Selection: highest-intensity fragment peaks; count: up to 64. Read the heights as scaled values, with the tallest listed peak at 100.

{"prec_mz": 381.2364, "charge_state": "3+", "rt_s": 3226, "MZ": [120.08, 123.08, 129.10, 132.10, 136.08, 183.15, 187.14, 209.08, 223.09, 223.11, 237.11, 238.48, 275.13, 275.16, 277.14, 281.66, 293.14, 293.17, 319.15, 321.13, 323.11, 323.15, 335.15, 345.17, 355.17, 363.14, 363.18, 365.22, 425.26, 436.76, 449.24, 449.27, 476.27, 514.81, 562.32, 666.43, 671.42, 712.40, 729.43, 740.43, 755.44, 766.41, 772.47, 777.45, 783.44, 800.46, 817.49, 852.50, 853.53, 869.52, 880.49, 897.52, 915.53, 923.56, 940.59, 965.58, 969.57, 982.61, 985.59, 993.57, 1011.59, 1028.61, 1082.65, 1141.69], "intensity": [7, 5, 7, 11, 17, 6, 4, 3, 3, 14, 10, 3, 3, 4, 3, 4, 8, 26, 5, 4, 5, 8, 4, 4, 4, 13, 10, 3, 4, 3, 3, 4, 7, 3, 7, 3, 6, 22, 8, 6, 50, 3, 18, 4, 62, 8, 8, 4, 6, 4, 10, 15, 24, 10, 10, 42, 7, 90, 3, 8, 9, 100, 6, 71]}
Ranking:
* RYRPRAPII 99%
Modified residues: none | Chemical formula: C52H88N18O11 | Share of listed intensity explained: 24% | Backbone bonds with an ion: 6 of 8 | Neutral mass: 1140.687 Da | Order not shown by the fragments: Y2-R3, P4-R5
Ions assigned:
ion	m/z
y1	132.10
imm(Y)	136.08
b5^2	365.22
b3	476.27
y6	666.43
b5-17	712.40
b5	729.43
a6	772.47
b6-17	783.44
b6	800.46
a7	869.52
b7-17	880.49
b7	897.52
y8	985.59
b8-17	993.57

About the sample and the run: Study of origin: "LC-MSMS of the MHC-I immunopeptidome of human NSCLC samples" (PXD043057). Origin (species): Homo sapiens. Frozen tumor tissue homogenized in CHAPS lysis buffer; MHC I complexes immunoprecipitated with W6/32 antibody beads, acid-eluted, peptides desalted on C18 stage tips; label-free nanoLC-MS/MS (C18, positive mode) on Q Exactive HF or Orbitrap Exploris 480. Experimental condition: material: lung tumor tissue; clinical group: non-small cell lung carcinoma; extract: MHC class I immunoprecipitation (W6/32), eluted peptides. The analysis was done without digesting the sample with a protease.